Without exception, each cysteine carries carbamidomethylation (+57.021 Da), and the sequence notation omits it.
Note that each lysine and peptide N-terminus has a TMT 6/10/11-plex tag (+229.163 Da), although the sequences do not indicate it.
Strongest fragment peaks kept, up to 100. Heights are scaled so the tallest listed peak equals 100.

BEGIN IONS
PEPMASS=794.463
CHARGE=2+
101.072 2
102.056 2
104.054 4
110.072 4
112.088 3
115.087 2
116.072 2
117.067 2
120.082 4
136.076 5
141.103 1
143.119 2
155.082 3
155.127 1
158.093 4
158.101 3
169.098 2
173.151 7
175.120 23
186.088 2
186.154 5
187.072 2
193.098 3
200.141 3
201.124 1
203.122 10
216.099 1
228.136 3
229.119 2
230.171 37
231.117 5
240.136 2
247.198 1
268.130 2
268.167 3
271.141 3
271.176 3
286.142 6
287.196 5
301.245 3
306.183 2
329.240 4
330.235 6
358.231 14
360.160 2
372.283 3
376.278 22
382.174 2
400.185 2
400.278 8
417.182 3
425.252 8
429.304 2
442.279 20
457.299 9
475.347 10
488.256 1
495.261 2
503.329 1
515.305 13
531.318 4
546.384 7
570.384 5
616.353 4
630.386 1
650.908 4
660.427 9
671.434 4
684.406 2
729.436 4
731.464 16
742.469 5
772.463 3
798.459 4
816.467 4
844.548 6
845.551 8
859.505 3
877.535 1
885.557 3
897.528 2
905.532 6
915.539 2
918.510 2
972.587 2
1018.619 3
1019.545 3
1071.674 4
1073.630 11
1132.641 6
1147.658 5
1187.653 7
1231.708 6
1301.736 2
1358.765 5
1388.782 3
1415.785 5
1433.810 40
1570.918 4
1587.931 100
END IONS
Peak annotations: 175.120 -> y1 +R, 772.463 -> y7, 859.505 -> y8 +S, 972.587 -> y9 +I, 1073.630 -> y10 +T, 1301.736 -> y12 +LD, 287.196 -> b1 +G, 400.278 -> b2 +L, 515.305 -> b3 +D, 616.353 -> b4 +T, 729.436 -> b5 +I, 816.467 -> b6 +S, 915.539 -> b7 +V, 1187.653 -> b10 +TGN, 158.093 -> y1-NH3, 271.176 -> y2-NH3, 798.459 -> b6-H2O, 897.528 -> b7-H2O, 372.283 -> a2, 1587.931 -> precursor, 112.088 -> R-NH3 immonium, 230.171 -> tag ion
Putative peptide: GLDTISVTGNILR
Conf.: 99%
Modifications: only the fixed ones
Molecular formula: C66[13C]4H123N18[15N]O22
Intensity explained: 40%
Cleavages seen: 9 of 12
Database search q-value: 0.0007
Protein: Isocitrate dehydrogenase [NADP] (icd2, Q0JZW1)
Protein positions: 538-550
Neutral mass: 1586.911 Da

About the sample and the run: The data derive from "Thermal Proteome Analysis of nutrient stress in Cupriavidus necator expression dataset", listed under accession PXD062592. The specimen is from Cupriavidus necator H16. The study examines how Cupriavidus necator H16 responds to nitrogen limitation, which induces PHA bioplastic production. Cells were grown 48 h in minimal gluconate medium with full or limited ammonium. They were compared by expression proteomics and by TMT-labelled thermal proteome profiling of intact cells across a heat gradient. Sample conditions: strain: H16; material: cells. The proteins underwent trypsin digestion. For these measurements the instrument was Q Exactive. These are deconvoluted peaks, so an ion of higher charge, the precursor included, can appear at its 1+ m/z.